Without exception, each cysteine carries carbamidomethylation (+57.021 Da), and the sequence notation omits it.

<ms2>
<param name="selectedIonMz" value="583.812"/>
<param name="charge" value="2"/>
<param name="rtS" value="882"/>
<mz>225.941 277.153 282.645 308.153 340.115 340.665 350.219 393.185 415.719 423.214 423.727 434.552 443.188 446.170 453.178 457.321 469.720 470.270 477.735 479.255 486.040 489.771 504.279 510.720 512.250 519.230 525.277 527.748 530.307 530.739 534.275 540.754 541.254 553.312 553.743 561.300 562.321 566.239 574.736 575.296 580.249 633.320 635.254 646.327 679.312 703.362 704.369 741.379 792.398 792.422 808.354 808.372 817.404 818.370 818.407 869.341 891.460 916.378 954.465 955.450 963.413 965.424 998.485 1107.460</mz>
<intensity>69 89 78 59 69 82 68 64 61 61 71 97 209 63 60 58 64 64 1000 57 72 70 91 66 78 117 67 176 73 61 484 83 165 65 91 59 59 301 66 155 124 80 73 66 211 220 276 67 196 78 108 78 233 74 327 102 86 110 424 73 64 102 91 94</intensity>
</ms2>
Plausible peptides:
#1 VLHNAQEVEK | high, 99%
Modifications: none; Formula: C50H83N15O17; Calculated monoisotopic mass: 1165.6091 Da; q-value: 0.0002; Protein match: DNA ligase 3 (LIG3, P49916); Residues: 454-463; Observed mass: 1165.609 Da; Order taken from the database: A5-E7, E9-K10
Interpreted peaks:
703.362  y6
817.404  y7
954.465  y8
477.735  y8(2+)
534.275  y9(2+)
350.219  b3
792.398  b7
891.460  b8
308.153  y5-NH3(2+)
525.277  y9-H2O(2+)
646.327  b6-NH3
575.296  precursor-NH3(2+)
443.188  int(NAQE)

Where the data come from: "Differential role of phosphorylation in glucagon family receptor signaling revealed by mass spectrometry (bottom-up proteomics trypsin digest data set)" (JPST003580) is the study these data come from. Source organism: Homo sapiens. Sample details: strain: FreeStyle 293-F; material: cells; treatment: biotinylated GCGR antagonist; dose: 1 µM; time: 10 min. The peptides come from proteins digested with trypsin.